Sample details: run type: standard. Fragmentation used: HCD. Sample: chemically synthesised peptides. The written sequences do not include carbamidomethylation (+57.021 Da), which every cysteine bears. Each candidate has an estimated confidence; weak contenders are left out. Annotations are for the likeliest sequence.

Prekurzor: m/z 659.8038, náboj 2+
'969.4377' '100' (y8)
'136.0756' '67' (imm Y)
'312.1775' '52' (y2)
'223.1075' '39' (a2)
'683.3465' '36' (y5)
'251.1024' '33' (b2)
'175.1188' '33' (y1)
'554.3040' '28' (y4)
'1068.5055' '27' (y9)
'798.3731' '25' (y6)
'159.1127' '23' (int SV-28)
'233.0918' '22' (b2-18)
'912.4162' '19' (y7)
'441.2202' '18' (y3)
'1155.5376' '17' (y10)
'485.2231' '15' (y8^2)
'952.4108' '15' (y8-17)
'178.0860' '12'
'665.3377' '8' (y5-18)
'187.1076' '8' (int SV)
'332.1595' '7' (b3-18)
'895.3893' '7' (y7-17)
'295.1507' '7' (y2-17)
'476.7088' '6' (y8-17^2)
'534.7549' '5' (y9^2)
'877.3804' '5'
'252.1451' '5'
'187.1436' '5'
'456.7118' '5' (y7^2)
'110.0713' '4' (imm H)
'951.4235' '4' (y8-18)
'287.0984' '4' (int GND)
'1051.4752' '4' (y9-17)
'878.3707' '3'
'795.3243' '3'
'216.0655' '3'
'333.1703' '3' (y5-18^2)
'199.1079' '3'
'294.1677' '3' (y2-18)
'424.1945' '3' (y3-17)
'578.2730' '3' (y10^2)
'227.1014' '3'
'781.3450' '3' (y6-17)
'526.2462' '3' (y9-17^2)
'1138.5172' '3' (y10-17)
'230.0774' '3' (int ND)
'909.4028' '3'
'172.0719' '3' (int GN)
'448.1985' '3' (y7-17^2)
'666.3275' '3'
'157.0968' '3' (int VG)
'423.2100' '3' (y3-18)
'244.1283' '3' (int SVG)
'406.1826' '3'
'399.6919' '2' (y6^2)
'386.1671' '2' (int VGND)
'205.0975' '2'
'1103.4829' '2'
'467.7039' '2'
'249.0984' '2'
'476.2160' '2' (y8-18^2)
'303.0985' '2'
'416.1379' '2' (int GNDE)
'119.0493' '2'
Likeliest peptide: YSVGNDELEHR 0.99
Backbone bonds with an ion: 10 of 10
Neutral mass: 1317.593 Da
Order taken from the database: none